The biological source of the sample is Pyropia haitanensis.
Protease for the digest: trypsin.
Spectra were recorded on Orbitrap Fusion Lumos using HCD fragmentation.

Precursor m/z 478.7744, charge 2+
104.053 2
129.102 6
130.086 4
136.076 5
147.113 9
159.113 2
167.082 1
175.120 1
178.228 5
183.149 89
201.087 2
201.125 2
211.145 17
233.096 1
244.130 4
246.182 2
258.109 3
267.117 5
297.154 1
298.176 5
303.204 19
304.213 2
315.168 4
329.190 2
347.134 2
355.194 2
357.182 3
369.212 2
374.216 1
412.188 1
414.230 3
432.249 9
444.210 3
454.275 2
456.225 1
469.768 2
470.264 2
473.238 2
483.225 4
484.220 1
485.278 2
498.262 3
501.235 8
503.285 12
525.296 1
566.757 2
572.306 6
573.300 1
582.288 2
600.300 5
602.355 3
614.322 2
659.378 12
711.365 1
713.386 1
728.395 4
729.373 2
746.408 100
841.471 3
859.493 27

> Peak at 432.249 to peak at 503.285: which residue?
Gap: 71.036 | Match: alanine (A) | Residue mass: 71.037

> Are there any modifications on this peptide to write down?
No, none to report.

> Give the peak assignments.
y1 +K (147.113), y2 +V (246.182), y3 +G (303.204), y4 +E (432.249), y5 +A (503.285), y6 +V (602.355), y7 +G (659.378), y8 +S (746.408), y9 +I (859.493), b2 +PI (211.145), b3 +S (298.176), b4 +G (355.194), b5 +V (454.275), b6 +A (525.296), b8 +EG (711.365), y1-H2O (129.102), y1-NH3 (130.086), y4-H2O (414.230), y5-H2O (485.278), y8-H2O (728.395), y8-NH3 (729.373), y9-H2O (841.471), a2 (183.149), p-H2O²⁺ (469.768), p-NH3²⁺ (470.264), AE internal (201.087), IS internal (201.125), SGV internal (244.130), AEG internal (258.109), SGVA internal (315.168)

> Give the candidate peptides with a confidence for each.
PISGVAEGVK (confidence 0.99)